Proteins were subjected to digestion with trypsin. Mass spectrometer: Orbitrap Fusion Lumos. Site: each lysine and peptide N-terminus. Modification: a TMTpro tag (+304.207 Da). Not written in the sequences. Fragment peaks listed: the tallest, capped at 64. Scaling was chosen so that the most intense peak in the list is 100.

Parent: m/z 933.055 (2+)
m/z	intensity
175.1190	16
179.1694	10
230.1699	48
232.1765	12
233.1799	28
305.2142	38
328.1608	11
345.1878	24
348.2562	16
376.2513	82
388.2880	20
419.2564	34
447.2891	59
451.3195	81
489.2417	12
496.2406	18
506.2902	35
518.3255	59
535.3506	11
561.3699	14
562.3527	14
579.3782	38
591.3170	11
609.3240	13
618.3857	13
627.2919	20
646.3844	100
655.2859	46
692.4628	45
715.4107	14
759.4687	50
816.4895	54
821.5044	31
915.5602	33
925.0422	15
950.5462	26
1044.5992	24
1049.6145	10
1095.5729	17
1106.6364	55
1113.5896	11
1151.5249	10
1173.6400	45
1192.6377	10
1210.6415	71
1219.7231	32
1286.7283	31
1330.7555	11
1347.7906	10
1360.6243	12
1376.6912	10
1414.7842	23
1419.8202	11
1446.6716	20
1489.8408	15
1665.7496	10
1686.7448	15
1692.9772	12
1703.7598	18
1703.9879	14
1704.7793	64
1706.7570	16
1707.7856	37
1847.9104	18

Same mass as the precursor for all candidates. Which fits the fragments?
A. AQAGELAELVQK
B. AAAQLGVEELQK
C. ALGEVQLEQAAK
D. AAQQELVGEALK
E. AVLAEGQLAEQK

Candidate B. Matching the b and y ions to the spectrum gives 6 for A, 21 for B, 4 for C, 7 for D and 6 for E.

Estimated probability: 99%
Ions assigned: [(305.2142, "intact tag"), (348.2562, "a1"), (376.2513, "b1"), (447.2891, "b2"), (451.3195, "y1"), (518.3255, "b3"), (561.3699, "y2-18"), (562.3527, "y2-17"), (579.3782, "y2"), (618.3857, "a4"), (646.3844, "b4"), (692.4628, "y3"), (759.4687, "b5"), (816.4895, "b6"), (821.5044, "y4"), (915.5602, "b7"), (950.5462, "y5"), (1044.5992, "b8"), (1049.6145, "y6"), (1106.6364, "y7"), (1173.6400, "b9"), (1219.7231, "y8"), (1286.7283, "b10"), (1330.7555, "y9-17"), (1347.7906, "y9"), (1414.7842, "b11"), (1489.8408, "y11")]